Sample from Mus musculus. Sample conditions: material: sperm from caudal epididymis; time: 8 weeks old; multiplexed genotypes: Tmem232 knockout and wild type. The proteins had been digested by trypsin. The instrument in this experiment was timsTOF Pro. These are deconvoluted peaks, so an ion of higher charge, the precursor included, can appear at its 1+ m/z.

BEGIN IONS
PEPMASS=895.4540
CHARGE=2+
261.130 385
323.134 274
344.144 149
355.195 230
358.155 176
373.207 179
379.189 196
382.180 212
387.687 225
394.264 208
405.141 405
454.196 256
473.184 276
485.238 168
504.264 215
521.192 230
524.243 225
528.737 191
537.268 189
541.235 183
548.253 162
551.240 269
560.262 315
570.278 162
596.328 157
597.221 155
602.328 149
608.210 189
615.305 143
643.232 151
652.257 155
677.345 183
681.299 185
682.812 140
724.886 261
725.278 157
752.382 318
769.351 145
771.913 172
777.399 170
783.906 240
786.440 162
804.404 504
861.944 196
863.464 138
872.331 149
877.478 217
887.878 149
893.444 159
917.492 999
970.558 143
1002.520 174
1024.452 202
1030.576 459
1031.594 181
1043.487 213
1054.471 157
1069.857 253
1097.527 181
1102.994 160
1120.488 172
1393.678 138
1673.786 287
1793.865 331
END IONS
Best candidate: M(+15.99)EQNLQLLGATAIEDK
Conf.: 90%
Alternative assignments: -
PTMs: oxidation on M1
Error: +0.4 ppm
Intensity explained: 19%
Cleavages seen: 5 of 15
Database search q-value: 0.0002
Protein's organism: Mus musculus
Order taken from the database: M1-Q3, N4-Q6, G9-A12, I13-K16
Fragment assignments: [(917.492, "y9"), (804.404, "y8"), (1030.576, "y10"), (405.141, "b3"), (504.264, "y4"), (1097.527, "b10-NH3")]